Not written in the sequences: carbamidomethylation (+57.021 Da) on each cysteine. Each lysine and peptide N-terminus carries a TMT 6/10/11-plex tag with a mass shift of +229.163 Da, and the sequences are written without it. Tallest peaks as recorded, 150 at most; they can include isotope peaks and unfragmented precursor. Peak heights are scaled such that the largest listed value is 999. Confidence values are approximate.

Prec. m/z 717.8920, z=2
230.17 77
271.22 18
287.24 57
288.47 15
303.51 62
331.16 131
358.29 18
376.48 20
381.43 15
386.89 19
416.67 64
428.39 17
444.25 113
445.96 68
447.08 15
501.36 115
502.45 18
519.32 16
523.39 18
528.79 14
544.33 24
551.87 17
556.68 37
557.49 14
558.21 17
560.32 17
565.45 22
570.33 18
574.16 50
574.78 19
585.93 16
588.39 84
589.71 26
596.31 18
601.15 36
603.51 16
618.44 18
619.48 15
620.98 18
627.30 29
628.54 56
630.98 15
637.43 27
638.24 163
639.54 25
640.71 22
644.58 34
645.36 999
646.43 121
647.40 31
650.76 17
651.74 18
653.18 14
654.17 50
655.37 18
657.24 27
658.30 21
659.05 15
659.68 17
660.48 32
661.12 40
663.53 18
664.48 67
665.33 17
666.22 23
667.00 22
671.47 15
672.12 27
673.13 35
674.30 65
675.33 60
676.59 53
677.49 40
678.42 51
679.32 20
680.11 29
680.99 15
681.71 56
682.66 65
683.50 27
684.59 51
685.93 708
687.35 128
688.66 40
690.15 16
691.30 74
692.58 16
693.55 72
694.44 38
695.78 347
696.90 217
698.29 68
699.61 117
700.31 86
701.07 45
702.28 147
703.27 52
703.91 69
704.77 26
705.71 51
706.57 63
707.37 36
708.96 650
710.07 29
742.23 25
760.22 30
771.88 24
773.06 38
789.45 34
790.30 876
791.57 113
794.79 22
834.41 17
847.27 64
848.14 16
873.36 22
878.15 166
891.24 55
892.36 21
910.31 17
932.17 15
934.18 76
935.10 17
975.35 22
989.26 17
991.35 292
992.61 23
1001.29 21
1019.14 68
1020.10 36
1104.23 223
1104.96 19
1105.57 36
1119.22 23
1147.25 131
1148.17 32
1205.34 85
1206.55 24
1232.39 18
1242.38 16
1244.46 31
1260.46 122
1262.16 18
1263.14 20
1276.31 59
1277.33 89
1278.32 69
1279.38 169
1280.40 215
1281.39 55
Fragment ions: 645.36 is y5, 790.30 is b6, 708.96 is precursor-H2O++, 991.35 is y9, 1104.23 is y10, 1147.25 is b9, 331.16 is b1, 1260.46 is b10, 646.43 is y5 isotope, 501.36 is b3, 444.25 is b2, 588.39 is b4, 847.27 is y7, 891.24 is b7, 1148.17 is b9 isotope, 760.22 is y6, 627.30 is y5-H2O, 657.24 is b5-H2O, 742.23 is y6-H2O, 544.33 is y4, 873.36 is b7-H2O, 892.36 is b7 isotope, 502.45 is b3 isotope, 848.14 is y7 isotope
Sequence: TLGSSDTQQLR
Certainty: very high
Lower-ranked matches: n/a
Monoisotopic mass: 1433.7677 Da | Precursor error: +1.2 ppm | Share of listed intensity explained: 40% | Protein: BUD13 homolog (BUD13, Q9BRD0) | Taxon: Homo sapiens | Precursor neutral mass: 1433.769 Da | Order not shown by the fragments: none

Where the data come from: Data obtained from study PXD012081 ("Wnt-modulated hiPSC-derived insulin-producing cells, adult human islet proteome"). Organism: Homo sapiens. Recorded for this sample: run type: fraction series; material: hiPSC-derived pancreatic endocrine cells and adult pancreatic islets (mixed in TMT pool); extract: basic pH reversed-phase peptide fraction. enzyme=trypsin. Instrument: Orbitrap Fusion (fragmentation by CID). Expect fragment mass errors of up to 0.5 m/z.